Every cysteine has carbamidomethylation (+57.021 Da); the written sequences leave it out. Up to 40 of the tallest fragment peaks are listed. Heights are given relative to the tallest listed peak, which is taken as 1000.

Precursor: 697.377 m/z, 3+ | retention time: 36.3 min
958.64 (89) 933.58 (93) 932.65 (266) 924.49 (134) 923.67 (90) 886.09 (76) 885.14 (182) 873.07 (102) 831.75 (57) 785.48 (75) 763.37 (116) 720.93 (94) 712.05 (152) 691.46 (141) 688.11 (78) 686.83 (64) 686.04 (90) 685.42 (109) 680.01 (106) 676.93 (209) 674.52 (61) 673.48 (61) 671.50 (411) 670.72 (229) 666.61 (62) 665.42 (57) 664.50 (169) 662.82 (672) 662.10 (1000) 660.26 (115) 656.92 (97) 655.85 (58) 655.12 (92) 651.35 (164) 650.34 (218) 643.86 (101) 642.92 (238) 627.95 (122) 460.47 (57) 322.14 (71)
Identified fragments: [(322.14, "y2"), (650.34, "y5"), (763.37, "y6"), (932.65, "y16^2+"), (664.50, "b12^2+"), (720.93, "b13^2+"), (785.48, "b14^2+"), (885.14, "b16^2+"), (958.64, "b17^2+"), (923.67, "y16-H2O^2+"), (712.05, "b13-H2O^2+"), (691.46, "precursor-H2O^3+")]
Proposed peptides:
  ILAIDKETLDNTIEQAFR (good)
Modified residues: none; Molecular formula: C92H152N24O31; Monoisotopic mass: 2089.1055 Da; Explained intensity: 26%; Cleavages seen: 6 of 17; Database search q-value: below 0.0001; Organism: Eubacterium limosum

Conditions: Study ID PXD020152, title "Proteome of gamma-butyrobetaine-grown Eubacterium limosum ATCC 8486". Species of origin: Eubacterium limosum. The sample: strain: ATCC 8486; genome: CP019962.1; material: cells; treatment: gamma-butyrobetaine as growth substrate; dose: 50 mM; medium: defined anaerobic low salt medium. The protease used was trypsin. MS/MS acquired on Orbitrap Fusion. MS2 resolution: low (0.5 m/z tolerance).